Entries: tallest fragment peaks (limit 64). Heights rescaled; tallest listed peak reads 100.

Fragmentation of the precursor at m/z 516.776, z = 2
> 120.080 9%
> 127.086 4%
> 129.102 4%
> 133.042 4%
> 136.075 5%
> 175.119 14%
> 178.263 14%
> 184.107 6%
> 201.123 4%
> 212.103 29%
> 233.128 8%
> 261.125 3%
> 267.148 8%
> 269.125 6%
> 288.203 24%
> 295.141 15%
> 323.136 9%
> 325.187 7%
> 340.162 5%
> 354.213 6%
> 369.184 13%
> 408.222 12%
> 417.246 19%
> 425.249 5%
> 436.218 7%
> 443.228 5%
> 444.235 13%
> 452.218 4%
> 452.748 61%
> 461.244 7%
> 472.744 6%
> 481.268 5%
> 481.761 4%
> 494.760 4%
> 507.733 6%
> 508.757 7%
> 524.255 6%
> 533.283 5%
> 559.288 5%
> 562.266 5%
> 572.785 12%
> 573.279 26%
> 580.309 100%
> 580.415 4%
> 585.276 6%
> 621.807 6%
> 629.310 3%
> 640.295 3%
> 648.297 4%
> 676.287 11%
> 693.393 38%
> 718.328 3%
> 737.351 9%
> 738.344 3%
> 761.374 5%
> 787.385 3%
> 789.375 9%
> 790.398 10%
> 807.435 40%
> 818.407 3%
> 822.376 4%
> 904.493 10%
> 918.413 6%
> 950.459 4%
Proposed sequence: AGPNIYELR
Estimated probability: 0.99
Matched intensity: 57%
Precursor neutral mass: 1031.537 Da
Order not shown by the fragments: A1-G2
Peak labels: 580.31 y4, 452.75 y7++, 807.44 y6, 693.39 y5, 212.10 internal PN, 288.20 y2, 417.25 y3, 175.12 y1, 444.24 y7-NH3++, 904.49 y7, 323.14 b4-NH3, 436.22 b5-NH3, 325.19 internal PNI, 472.74 y8-NH3++, 184.11 internal PN-CO, 269.13 internal GPN, 136.08 immonium Y, 340.16 b4

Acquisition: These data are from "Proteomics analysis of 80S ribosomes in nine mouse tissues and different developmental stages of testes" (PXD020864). The sample derives from Mus musculus. Conditions of this sample: material: brain; time: adult; extract: 80S ribosome (monosome) proteins. The peptides result from digestion with trypsin. These are HCD spectra acquired on Orbitrap Fusion Lumos.